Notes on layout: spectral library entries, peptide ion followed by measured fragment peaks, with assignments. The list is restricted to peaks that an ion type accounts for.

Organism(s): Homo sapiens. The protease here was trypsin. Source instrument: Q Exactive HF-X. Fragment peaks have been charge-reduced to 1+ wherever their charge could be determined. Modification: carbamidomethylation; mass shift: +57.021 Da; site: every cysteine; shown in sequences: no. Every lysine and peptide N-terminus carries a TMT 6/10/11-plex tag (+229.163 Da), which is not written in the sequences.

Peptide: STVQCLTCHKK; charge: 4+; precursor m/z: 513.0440
mz=101.071 int=2628 = immonium Q
mz=110.071 int=3071 = immonium H
mz=133.043 int=4163 = immonium C(cam)
mz=230.171 int=9405 = cleaved tag
mz=317.203 int=1260 = b1
mz=376.277 int=3567 = y1
mz=390.255 int=976 = a2
mz=400.240 int=1045 = b2-H2O
mz=418.251 int=7527 = b2
mz=489.325 int=2123 = a3
mz=517.319 int=9613 = b3
mz=645.378 int=6494 = b4
mz=733.535 int=3318 = y2
mz=777.415 int=928 = a5
mz=805.409 int=2505 = b5
mz=870.594 int=5506 = y3
mz=1030.623 int=6041 = y4
mz=1131.673 int=10000 = y5
mz=1244.758 int=3402 = y6
How sure: 0.99